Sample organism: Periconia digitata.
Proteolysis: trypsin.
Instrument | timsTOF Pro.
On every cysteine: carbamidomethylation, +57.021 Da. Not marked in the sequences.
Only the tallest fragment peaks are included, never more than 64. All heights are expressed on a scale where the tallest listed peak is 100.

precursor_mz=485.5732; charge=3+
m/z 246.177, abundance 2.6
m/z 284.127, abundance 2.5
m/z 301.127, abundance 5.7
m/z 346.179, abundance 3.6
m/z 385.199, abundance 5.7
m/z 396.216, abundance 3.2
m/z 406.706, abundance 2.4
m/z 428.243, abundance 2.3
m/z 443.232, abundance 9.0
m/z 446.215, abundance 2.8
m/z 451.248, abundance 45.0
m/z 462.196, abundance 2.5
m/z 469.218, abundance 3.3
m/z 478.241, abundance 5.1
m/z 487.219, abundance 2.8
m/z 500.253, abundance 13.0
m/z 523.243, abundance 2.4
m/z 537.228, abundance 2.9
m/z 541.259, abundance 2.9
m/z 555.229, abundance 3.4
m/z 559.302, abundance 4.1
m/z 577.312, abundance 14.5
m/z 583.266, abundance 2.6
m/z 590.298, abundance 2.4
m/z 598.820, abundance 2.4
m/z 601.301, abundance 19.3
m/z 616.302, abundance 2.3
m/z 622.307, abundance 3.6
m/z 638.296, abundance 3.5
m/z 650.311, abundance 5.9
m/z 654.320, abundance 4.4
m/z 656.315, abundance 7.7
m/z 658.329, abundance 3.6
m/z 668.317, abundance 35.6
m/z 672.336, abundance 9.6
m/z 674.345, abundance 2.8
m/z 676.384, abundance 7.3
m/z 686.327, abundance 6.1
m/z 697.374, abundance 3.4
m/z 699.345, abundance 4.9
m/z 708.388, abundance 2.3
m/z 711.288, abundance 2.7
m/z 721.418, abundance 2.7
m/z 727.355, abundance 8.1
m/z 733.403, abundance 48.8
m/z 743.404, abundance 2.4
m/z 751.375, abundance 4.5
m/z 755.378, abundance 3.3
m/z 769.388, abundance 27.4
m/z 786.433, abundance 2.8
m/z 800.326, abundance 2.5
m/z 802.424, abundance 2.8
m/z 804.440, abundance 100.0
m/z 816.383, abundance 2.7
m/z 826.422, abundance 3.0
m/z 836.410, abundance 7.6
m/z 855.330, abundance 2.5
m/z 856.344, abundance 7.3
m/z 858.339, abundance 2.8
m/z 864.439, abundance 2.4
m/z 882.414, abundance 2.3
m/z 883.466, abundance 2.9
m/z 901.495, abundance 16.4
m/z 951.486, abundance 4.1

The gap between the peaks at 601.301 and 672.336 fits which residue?
Observed 71.035, residue mass 71.037, matched to alanine (A).

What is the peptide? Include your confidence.
1) EEADKIPATGPNGR, 0.99

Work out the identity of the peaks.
{"346.179": "y3", "385.199": "y8++", "428.243": "internal-ADKI", "443.232": "y4", "478.241": "b9++", "500.253": "y5", "555.229": "b5-H2O", "590.298": "y12-NH3++", "598.820": "y12++", "601.301": "y6", "654.320": "y7-H2O", "668.317": "b6-H2O", "672.336": "y7", "686.327": "b6", "751.375": "y8-H2O", "769.388": "y8", "836.410": "b8-H2O"}

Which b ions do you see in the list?
b6 and b9.

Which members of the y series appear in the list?
y3, y4, y5, y6, y7, y8 and y12.

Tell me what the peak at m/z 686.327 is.
The peak at m/z 686.327 belongs to b6, i.e. the first 6 residues (EEADKI), charge 1+.